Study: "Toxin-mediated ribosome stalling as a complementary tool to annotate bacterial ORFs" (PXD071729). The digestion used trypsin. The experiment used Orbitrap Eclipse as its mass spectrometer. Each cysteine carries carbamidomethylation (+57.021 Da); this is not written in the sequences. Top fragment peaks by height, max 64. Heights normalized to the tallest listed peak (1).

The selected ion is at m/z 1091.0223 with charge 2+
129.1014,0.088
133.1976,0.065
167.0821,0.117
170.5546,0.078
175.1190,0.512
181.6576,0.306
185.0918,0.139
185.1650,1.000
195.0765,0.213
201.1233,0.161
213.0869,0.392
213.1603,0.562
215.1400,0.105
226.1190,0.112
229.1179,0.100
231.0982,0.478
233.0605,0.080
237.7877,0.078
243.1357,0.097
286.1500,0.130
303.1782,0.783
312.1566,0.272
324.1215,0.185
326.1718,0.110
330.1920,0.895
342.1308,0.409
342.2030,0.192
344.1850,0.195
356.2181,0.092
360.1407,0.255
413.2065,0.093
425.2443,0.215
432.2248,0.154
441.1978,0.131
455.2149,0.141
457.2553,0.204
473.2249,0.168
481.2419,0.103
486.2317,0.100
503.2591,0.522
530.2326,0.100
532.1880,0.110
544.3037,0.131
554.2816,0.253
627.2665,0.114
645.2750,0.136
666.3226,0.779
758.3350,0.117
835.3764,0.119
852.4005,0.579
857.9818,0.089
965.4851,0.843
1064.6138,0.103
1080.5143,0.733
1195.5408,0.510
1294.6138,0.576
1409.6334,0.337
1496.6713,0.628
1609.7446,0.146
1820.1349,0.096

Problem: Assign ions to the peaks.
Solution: 175.1190 [y1 +R], 303.1782 [y2 +Q], 432.2248 [y3 +E], 503.2591 [y4 +A], 666.3226 [y5 +Y], 852.4005 [y6 +W], 965.4851 [y7 +L], 1080.5143 [y8 +D], 1195.5408 [y9 +D], 1294.6138 [y10 +V], 1409.6334 [y11 +D], 1496.6713 [y12 +S], 1609.7446 [y13 +I], 213.1603 [b2 +LV], 342.2030 [b3 +E], 286.1500 [y2-NH3], 486.2317 [y4-NH3], 835.3764 [y6-NH3], 425.2443 [b4-H2O], 554.2816 [b5-H2O], 185.1650 [a2], 201.1233 [int(IS)], 213.0869 [int(ET-H2O)], 215.1400 [int(EI-CO)], 229.1179 [int(VE)], 231.0982 [int(ET)], 243.1357 [int(EI)], 326.1718 [int(TEI-H2O)], 342.1308 [int(ETE-H2O)], 344.1850 [int(TEI)], 360.1407 [int(ETE)], 473.2249 [int(ETEI)]

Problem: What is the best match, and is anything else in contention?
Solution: LVETEISDVDDLWYAEQR (confident)

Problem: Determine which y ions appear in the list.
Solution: y1, y2, y3, y4, y5, y6, y7, y8, y9, y10, y11, y12 and y13.

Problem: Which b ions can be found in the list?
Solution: b2 and b3.

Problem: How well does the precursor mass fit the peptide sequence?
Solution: The m/z calculates to 1091.0209, so the error is +1.2 ppm.